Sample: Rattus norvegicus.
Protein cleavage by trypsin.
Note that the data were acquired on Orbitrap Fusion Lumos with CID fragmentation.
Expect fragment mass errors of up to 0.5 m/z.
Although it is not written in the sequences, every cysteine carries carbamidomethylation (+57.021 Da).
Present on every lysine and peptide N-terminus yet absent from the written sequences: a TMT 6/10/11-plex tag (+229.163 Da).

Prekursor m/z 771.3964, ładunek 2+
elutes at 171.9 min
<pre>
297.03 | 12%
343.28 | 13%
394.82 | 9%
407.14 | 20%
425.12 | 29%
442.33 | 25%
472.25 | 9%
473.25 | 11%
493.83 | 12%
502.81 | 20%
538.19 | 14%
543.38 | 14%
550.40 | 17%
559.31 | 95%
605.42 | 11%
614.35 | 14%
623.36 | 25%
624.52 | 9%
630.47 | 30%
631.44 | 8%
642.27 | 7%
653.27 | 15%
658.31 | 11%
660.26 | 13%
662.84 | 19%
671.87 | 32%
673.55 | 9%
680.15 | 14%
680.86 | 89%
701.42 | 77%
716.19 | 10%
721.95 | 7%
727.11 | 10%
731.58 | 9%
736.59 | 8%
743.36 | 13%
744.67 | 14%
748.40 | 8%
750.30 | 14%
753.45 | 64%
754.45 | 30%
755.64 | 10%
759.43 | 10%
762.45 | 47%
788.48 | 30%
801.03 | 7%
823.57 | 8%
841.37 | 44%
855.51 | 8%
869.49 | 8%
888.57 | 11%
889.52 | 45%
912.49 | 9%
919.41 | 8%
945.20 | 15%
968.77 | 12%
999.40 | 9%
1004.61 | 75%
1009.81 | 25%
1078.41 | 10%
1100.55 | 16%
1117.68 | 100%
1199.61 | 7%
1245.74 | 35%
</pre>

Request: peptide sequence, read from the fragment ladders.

In neutral form, the 2+ precursor at m/z 771.3964 has a mass of 1540.778 Da.

y series, reading in from the C-terminus, initial value water plus a proton (19.018):
y2 297.03: +278.01 = perhaps D + Y, or F + M, or M + M(+15.99) (order unknown)
y3 425.12: +128.09 = Q
y4 538.19: +113.07 = L/I
y5 653.27: +115.08 = D
y7 841.37: +188.10 = perhaps G + M, or S + T (order unknown)
y8 912.49: +71.12 = A
y9 999.40: +86.91 = S
y10 1100.55: +101.15 = T
y11 1199.61: +99.06 = V
Mass difference, last y ion to MH+: 342.18 = L/I with the terminal +229.16

In the b series, reading runs from the N-terminus and begins at a proton (1.007):
b1 343.28: +342.27 = L/I with the terminal +229.16
b2 442.33: +99.05 = V
b3 543.38: +101.05 = T
b4 630.47: +87.09 = S
b5 701.42: +70.95 = A
b6 788.48: +87.06 = S
b7 889.52: +101.04 = T
b8 1004.61: +115.09 = D
b9 1117.68: +113.07 = L/I
b10 1245.74: +128.06 = Q
Gap between the last b ion and the whole peptide (MH+, less water): 278.03 = perhaps D + Y, or F + M, or M + M(+15.99) (order unknown)

The steps fix LVTSASTDLQ[gap 278.01], where a mass stands for residues that they leave open. Each L may be isoleucine.

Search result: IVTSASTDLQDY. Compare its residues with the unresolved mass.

278.01: DY, 278.090 by calculation
The whole peptide comes to 1540.782 Da, against 1540.778 measured.

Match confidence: confident
Marked peaks:
ion	m/z
y2	297.03
b1	343.28
y3-H2O	407.14
y3	425.12
b2	442.33
y4	538.19
b3	543.38
b4	630.47
b4 M+1	631.44
y5	653.27
a5	673.55
b5	701.42
p-H2O++	762.45
b6	788.48
y7	841.37
b7	889.52
y8	912.49
y9	999.40
b8	1004.61
y10	1100.55
b9	1117.68
y11	1199.61
b10	1245.74